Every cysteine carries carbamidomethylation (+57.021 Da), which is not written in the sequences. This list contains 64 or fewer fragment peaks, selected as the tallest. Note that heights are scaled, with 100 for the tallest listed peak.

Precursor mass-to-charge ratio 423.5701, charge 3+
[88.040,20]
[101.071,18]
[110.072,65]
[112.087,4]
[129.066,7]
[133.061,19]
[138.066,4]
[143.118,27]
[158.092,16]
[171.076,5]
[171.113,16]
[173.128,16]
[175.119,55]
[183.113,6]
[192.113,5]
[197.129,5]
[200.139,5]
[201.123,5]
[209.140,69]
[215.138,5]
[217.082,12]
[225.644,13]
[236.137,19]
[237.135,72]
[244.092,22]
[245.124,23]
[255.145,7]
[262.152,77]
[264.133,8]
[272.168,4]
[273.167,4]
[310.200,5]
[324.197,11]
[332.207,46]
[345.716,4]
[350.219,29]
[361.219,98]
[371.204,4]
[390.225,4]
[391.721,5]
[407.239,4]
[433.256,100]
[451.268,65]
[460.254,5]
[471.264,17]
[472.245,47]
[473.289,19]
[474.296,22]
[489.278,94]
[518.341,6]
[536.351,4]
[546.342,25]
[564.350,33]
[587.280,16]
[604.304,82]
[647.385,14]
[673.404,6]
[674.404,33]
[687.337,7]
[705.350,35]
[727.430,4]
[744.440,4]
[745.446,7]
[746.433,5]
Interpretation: HVLTLTDQVSR - near certain, 99%
Modifications: none
Formula: C54H93N17O18
Precursor error: +0.0 ppm
Share of listed intensity explained: 77%
Bonds covered: 9 of 10
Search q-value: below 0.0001
Protein's organism: Mus musculus
Labelled peaks:
ion	m/z
immonium D	88.040
immonium Q	101.071
immonium H	110.072
immonium R-NH3	112.087
y_1-NH3	158.092
y_1	175.119
internal-LT-H2O	197.129
a_2	209.140
internal-LT	215.138
internal-TD	217.082
y_4-H2O(2+)	236.137
b_2	237.135
internal-DQ	244.092
y_2-NH3	245.124
y_2	262.152
b_6-H2O(2+)	324.197
b_3-H2O	332.207
b_3	350.219
y_3	361.219
b_4-H2O	433.256
b_4	451.268
y_4-H2O	471.264
y_4	489.278
b_5-H2O	546.342
b_5	564.350
y_5-NH3	587.280
y_5	604.304
b_6-H2O	647.385
y_6-H2O	687.337
y_6	705.350

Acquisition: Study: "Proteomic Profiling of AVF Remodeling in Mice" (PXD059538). The sample was sourced from Mus musculus. The sample: material: inferior vena cava tissue; time: postoperative day 7. Proteolytic enzyme: trypsin. Acquisition instrument: Q Exactive HF.